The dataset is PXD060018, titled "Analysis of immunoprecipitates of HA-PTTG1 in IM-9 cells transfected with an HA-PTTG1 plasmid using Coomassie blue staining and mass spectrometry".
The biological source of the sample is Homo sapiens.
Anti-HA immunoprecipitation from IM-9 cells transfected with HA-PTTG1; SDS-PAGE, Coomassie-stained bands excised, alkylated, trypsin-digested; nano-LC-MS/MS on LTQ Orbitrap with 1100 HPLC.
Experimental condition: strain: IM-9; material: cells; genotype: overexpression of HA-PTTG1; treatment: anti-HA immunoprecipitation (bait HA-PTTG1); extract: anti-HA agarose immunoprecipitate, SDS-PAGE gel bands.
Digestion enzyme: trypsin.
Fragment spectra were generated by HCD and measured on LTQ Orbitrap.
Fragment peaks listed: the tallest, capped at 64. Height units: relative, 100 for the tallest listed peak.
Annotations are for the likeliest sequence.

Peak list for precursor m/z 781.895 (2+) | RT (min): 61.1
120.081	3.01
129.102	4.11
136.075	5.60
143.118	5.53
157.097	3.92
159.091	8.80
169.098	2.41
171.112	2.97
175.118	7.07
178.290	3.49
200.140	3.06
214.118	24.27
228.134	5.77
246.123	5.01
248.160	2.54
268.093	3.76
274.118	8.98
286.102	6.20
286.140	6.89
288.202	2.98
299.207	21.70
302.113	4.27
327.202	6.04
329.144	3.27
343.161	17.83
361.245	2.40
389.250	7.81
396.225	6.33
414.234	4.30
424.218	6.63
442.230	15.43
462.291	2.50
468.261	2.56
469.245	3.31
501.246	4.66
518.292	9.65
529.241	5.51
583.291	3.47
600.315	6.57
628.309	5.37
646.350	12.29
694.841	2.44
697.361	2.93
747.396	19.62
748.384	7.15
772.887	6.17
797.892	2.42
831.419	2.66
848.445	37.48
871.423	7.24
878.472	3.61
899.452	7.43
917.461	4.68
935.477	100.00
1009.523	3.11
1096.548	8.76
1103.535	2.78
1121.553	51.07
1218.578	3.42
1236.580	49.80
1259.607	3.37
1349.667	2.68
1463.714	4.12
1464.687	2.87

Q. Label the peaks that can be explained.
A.
129.102: a2
143.118: int(GL-CO)
157.097: b2
159.091: Imm-W
171.112: int(GL)
175.118: y1
214.118: b3
228.134: int(GGL)
246.123: int(WS-CO)
274.118: int(WS)
286.140: int(GLD)
288.202: y2
299.207: a4
302.113: int(DW)
327.202: b4
343.161: int(GGLD)
389.250: y3
414.234: a5
424.218: b5-H2O
442.230: b5
518.292: y4
600.315: a6
628.309: b6
646.350: y5
694.841: y12-H2O²⁺
747.396: y6
772.887: precursor-H2O²⁺
831.419: y7-NH3
848.445: y7
917.461: y8-H2O
935.477: y8
1121.553: y9
1218.578: y10-H2O
1236.580: y10
1349.667: y11
1463.714: y13

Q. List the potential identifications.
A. VGGLDWSTTQETLR
P(correct): 99%

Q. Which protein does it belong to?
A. DAZ-associated protein 1 (DAZAP1, Q96EP5), residues 14 to 27.

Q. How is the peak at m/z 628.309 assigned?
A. That's b6 at m/z 628.309, in other words the first 6 residues (VGGLDW), charge 1+.

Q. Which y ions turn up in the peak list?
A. y1, y2, y3, y4, y5, y6, y7, y8, y9, y10, y11 and y13.